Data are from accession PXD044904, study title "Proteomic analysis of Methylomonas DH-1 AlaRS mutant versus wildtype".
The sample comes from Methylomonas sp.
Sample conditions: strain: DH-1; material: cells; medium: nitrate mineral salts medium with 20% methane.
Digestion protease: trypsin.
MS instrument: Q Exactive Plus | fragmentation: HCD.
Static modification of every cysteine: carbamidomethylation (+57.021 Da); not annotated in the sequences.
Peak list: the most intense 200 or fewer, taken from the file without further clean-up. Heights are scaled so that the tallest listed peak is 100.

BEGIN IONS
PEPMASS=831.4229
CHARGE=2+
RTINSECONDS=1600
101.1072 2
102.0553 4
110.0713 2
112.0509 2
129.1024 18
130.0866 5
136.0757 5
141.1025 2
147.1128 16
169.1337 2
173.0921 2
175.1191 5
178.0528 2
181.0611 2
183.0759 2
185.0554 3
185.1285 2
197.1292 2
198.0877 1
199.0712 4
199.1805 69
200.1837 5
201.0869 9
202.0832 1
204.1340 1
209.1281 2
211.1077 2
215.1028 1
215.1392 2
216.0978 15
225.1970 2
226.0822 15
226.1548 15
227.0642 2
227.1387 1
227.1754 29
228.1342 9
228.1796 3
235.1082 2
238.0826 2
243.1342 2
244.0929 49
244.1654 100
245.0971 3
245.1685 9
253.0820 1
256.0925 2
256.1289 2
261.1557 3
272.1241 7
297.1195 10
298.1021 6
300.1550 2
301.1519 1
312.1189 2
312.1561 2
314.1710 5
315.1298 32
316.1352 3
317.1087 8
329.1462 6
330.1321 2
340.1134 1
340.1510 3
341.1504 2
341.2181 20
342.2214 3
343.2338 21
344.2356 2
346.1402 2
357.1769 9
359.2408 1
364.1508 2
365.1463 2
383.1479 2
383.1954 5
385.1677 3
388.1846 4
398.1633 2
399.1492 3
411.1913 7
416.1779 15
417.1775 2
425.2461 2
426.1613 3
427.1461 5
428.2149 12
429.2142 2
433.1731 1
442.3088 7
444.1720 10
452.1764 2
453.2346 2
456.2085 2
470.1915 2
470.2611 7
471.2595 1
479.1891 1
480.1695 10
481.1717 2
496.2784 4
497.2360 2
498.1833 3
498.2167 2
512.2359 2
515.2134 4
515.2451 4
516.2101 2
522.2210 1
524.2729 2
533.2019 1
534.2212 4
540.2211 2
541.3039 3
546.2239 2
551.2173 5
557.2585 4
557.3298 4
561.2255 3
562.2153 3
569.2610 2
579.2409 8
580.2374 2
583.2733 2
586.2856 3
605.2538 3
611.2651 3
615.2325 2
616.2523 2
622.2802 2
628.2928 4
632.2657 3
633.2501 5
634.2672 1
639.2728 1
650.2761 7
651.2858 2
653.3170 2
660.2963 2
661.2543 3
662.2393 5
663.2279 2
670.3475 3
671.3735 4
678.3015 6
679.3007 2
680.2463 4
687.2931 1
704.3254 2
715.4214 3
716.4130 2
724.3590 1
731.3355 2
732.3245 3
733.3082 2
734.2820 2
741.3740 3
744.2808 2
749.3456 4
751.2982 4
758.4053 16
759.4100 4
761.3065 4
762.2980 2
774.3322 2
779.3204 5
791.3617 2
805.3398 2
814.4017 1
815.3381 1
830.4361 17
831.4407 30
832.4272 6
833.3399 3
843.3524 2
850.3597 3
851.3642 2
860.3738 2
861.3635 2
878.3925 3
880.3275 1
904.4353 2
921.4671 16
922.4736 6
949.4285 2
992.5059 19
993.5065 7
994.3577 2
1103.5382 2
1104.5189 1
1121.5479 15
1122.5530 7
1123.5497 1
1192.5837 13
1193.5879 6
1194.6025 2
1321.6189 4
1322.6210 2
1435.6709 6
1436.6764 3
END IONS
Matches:
#1 LINEAEAYSNDVVPK | 99%
Monoisotopic mass: 1660.8308 Da; Precursor error: +0.3 ppm; Observed mass: 1660.831 Da; Stretches of unproven order: D11-V12
Assigned peaks:
y2	244.1654
a2	199.1805
NE internal	244.0929
NEA internal	315.1298
b2	227.1754
y3	343.2338
b3	341.2181
y9	992.5059
y1-H2O	129.1024
y1	147.1128
y8	921.4671
y7	758.4053
y2-H2O	226.1548
SNDV internal	416.1779
y10	1121.5479
NE-CO internal	216.0978
NE-H2O internal	226.0822
y11	1192.5837
INEA internal	428.2149
NEAE internal	444.1720
YSND internal	480.1695
NEA-H2O internal	297.1195
IN internal	228.1342
y2 isotope	245.1685
INE internal	357.1769
EA internal	201.0869
SND internal	317.1087
y10 isotope	1122.5530
b4	470.2611
y9 isotope	993.5065
AEA internal	272.1241
y8 isotope	922.4736
y11 isotope	1193.5879
NDV internal	329.1462
y13	1435.6709
DVV internal	314.1710
immonium Y	136.0757
y1-NH3	130.0866
a2 isotope	200.1837
y6	671.3735
immonium E	102.0553
y7 isotope	759.4100
y12	1321.6189
y5	557.3298
b5	541.3039
y13 isotope	1436.6764
NE internal isotope	245.0971
NEA internal isotope	316.1352
b7	741.3740
b3 isotope	342.2214
b2 isotope	228.1796
b6	670.3475
EAE-H2O internal	312.1189
y12 isotope	1322.6210
y10-H2O	1103.5382
VP internal	197.1292
b4-NH3	453.2346
EAY internal	364.1508
b5-NH3	524.2729
YSND internal isotope	481.1717
SNDV internal isotope	417.1775
b8	904.4353
INEA internal isotope	429.2142
EA-CO internal	173.0921
YSN internal	365.1463
immonium K	101.1072
y3 isotope	344.2356
EAY-H2O internal	346.1402
b6-NH3	653.3170
AY internal	235.1082
EAE internal	330.1321
EA-H2O internal	183.0759
VP-CO internal	169.1337
DV internal	215.1028
y10 2nd isotope	1123.5497
y2-NH3	227.1387
y10-NH3	1104.5189
SN internal	202.0832